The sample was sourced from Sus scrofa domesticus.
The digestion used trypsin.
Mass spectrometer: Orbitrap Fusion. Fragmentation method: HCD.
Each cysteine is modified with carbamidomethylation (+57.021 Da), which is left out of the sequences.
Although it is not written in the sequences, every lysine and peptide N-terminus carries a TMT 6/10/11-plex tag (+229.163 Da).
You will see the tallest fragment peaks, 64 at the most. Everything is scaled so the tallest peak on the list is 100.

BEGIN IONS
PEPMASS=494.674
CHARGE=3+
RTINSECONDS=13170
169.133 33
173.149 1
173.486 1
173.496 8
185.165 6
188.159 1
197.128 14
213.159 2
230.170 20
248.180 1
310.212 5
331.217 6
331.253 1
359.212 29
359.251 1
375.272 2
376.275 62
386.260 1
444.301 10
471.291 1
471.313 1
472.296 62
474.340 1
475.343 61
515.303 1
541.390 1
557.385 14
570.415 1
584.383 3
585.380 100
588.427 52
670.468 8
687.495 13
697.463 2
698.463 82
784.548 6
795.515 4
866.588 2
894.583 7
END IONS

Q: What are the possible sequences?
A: ELLLPVLVK
Confidence in the match: secure, 99%

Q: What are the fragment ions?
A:
ion	m/z
b(3)	585.38
b(4)	698.46
y(1)	376.28
b(2)	472.30
y(2)	475.34
y(3)	588.43
int(PV-28)	169.13
b(1)	359.21
cleaved tag	230.17
int(PV)	197.13
a(3)	557.39
y(4)	687.50
a(2)	444.30
y(4)-17	670.47
b(6)	894.58
y(5)	784.55
a(1)	331.22
int(VL-28)	185.17
int(LPV)	310.21
b(5)	795.52
a(6)	866.59
y(8)^3	375.27
int(VL)	213.16
y(1)-17	359.25
y(3)-18	570.42